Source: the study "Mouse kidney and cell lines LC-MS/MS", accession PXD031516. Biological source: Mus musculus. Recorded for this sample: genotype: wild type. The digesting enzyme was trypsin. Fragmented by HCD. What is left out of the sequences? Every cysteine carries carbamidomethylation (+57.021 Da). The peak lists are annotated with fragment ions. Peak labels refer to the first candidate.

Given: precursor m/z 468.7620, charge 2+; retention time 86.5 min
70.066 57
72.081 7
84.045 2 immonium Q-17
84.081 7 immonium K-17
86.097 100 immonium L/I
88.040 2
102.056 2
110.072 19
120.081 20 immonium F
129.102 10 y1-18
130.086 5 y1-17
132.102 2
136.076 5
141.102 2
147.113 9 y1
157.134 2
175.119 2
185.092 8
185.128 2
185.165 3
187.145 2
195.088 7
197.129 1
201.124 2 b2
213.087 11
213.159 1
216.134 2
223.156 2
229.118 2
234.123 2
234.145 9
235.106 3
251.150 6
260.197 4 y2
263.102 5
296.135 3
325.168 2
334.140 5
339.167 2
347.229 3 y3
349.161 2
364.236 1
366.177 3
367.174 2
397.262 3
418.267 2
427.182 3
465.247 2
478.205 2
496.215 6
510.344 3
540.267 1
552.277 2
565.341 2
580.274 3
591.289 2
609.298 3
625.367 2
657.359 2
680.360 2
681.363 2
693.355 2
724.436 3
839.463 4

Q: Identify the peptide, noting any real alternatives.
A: SLQNFSLK
Assignment confidence: 0.90
Competing matches: nothing close
Probably co-isolated: GHTAEILDFALSK, 3+, precursor 467.92. Ions: b2 195.088, y2 234.145, b3 296.135, b4 367.174, y4 418.267, b5 496.215, b6 609.298, y6 680.360